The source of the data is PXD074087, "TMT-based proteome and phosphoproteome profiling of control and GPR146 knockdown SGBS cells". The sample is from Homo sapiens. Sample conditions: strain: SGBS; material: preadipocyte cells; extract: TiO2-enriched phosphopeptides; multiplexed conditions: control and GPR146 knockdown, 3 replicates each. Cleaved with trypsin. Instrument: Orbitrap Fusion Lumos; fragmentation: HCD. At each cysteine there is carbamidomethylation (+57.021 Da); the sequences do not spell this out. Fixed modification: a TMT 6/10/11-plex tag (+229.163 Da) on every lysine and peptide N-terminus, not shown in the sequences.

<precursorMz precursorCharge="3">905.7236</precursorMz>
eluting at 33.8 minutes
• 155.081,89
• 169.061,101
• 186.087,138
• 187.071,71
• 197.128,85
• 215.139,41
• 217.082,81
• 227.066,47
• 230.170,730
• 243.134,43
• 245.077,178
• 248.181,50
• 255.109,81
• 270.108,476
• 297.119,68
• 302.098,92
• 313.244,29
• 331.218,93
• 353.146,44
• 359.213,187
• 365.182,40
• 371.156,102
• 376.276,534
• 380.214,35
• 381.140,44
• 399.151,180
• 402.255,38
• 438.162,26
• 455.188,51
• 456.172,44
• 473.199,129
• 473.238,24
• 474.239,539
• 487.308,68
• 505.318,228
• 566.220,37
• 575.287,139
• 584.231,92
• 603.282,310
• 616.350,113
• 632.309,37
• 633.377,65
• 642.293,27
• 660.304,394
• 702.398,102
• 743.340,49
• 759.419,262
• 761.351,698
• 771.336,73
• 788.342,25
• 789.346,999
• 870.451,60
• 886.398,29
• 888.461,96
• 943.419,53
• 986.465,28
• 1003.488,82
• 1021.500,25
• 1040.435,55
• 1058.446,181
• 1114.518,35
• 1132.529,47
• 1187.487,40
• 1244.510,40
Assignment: EDEGEPGDEGQLEDEGS(+79.97)QEK - 0.99
Precursor mass error: +0.1 ppm
Explained intensity: 88%
Bond coverage: 13 of 19
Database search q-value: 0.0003
Protein match: Transcription elongation factor A protein-like 3 (TCEAL3, Q969E4)
Taxon: Homo sapiens
Observed mass: 2714.149 Da
Fragment annotation: {"internal PG": 155.081, "internal EG-H2O": 169.061, "internal GQ": 186.087, "internal EG": 187.071, "internal LE-CO": 215.139, "internal DE-CO": 217.082, "internal DE-H2O": 227.066, "tag ion": 230.170, "internal LE": 243.134, "internal DE": 245.077, "internal PGD": 270.108, "internal DEG": 302.098, "a1": 331.218, "b1": 359.213, "y1": 376.276, "y5-H3PO4^2+": 380.214, "internal EPGD": 399.151, "internal PGDEG": 456.172, "b2": 474.239, "y2-H2O": 487.308, "y2": 505.318, "a3": 575.287, "internal PGDEGQ": 584.231, "b3": 603.282, "y3-NH3": 616.350, "a4": 632.309, "y3": 633.377, "b4-H2O": 642.293, "b4": 660.304, "y4-H3PO4": 702.398, "y5-H3PO4": 759.419, "a5": 761.351, "b5-H2O": 771.336, "b5": 789.346, "b6": 886.398, "y6-H3PO4": 888.461, "b7": 943.419, "y7-H3PO4": 1003.488, "b8-H2O": 1040.435, "b8": 1058.446, "y8-H3PO4": 1132.529, "b9": 1187.487, "b10": 1244.510}